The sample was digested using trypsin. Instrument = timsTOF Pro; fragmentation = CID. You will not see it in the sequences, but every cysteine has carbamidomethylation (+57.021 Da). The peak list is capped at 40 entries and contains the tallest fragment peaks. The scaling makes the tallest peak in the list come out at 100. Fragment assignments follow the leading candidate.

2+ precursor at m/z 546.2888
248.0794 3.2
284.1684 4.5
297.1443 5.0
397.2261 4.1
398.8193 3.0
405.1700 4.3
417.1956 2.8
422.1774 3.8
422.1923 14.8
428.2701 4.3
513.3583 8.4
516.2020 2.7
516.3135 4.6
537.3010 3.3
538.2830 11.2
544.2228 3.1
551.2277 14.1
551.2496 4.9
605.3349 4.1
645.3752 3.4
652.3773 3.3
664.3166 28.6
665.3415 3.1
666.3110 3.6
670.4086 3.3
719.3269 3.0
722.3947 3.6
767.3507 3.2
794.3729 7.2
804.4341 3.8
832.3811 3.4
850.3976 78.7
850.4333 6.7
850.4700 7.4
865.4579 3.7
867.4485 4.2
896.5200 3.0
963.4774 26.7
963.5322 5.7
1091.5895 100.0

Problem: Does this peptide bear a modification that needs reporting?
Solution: None to report.

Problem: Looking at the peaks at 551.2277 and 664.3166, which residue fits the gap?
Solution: The step is 113.0889; leucine or isoleucine (L/I) has residue mass 113.0841 and matches it.

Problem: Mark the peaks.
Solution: 422.1774 -> y3 +SCR, 551.2277 -> y4 +E, 664.3166 -> y5 +L, 850.3976 -> y6 +W, 963.4774 -> y7 +I, 428.2701 -> b3 +KIW, 670.4086 -> b5 +LE, 832.3811 -> y6-H2O, 417.1956 -> y6-NH3^2+, 652.3773 -> b5-H2O

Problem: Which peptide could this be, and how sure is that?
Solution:
1. KIWLESCR, 0.99

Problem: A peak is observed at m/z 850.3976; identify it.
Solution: That's y6 at m/z 850.3976, in other words the last 6 residues (WLESCR), charge 1+.

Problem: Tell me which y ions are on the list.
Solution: y3, y4, y5, y6 and y7.

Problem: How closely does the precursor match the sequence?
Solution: Theoretical m/z = 546.2870, thus error = +3.4 ppm.